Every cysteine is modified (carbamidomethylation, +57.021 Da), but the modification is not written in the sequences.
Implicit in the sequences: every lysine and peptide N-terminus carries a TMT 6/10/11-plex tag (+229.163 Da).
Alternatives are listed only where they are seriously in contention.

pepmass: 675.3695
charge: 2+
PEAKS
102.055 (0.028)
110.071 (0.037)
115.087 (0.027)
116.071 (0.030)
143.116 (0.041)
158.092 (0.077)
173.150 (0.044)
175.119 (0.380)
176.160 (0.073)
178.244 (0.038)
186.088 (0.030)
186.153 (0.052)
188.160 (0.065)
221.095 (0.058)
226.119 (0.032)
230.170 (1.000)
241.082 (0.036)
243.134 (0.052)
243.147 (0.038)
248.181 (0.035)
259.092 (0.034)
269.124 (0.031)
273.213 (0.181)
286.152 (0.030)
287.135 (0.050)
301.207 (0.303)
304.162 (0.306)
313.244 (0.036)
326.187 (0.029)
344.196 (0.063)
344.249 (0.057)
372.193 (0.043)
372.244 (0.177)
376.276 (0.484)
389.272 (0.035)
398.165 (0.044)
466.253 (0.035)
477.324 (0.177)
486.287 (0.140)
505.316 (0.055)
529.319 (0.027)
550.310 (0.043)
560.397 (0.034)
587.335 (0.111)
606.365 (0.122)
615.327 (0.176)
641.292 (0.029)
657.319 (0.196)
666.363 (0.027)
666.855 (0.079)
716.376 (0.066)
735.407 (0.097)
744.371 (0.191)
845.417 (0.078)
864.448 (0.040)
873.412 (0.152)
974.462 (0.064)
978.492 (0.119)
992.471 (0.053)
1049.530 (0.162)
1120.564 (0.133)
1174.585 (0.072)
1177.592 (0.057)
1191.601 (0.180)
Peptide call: AANEEETK 99%
Modified residues: only the fixed ones | Chemical formula: C51[13C]8H98N12[15N]2O21 | Protein match: Protein diaphanous homolog 2 (DIAPH2, O60879) | Position in protein: 32-39 | Taxon: Homo sapiens | Neutral mass: 1348.724 Da | Order not fixed by the main ion series: none
Matched peaks: 102.055 is immonium E; 158.092 is int AN-CO; 186.088 is int AN; 230.170 is tag ion; 241.082 is int EE-H2O; 259.092 is int EE; 273.213 is a1; 301.207 is b1; 344.249 is a2; 372.244 is b2; 376.276 is y1; 477.324 is y2; 486.287 is b3; 587.335 is a4; 606.365 is y3; 615.327 is b4; 666.363 is precursor-H2O++; 666.855 is precursor-NH3++; 716.376 is a5; 735.407 is y4; 744.371 is b5; 845.417 is a6; 864.448 is y5; 873.412 is b6; 974.462 is b7; 978.492 is y6; 1049.530 is y7

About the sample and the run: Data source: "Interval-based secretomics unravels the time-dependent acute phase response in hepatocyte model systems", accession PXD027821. Species: Homo sapiens. Sample details: material: secretome (cell culture supernatant). The peptides result from digestion with trypsin. Analysis was carried out on Q Exactive.